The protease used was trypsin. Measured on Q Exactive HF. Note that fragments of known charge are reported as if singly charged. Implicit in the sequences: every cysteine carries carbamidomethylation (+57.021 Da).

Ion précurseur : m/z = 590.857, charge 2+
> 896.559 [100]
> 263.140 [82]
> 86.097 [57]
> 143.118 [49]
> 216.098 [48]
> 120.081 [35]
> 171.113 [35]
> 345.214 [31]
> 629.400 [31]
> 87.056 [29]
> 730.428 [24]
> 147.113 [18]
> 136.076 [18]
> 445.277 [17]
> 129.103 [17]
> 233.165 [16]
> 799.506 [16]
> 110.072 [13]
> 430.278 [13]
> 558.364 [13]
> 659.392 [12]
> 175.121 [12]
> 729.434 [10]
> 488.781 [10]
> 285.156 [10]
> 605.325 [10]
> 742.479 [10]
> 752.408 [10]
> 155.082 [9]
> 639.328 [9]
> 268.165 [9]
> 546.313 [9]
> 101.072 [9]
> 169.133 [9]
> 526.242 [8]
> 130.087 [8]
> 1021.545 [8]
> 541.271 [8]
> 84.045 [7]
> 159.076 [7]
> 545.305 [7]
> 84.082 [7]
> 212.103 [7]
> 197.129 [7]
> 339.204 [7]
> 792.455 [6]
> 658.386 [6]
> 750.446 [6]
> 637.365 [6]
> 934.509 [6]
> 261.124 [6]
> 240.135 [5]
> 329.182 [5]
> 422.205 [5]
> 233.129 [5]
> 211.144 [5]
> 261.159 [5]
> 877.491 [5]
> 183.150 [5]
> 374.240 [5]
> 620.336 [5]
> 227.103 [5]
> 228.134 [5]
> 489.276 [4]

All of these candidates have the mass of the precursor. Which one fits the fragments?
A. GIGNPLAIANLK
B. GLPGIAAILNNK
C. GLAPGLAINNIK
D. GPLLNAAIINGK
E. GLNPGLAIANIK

E
b and y ions with a match: 8 for A, 4 for B, 4 for C, 5 for D and 10 for E.

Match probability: 99%
Peak identities:
| m/z | ion |
|---|---|
| 84.082 | K-NH3 immonium |
| 86.097 | L/I immonium |
| 87.056 | N immonium |
| 129.103 | y1-H2O+ |
| 130.087 | y1-NH3+ |
| 143.118 | a2+ |
| 147.113 | y1+ |
| 171.113 | b2+ |
| 268.165 | int. PGL |
| 285.156 | b3+ |
| 339.204 | int. PGLA |
| 374.240 | y3+ |
| 422.205 | b5-NH3+ |
| 445.277 | y4+ |
| 558.364 | y5+ |
| 629.400 | y6+ |
| 742.479 | y7+ |
| 799.506 | y8+ |
| 896.559 | y9+ |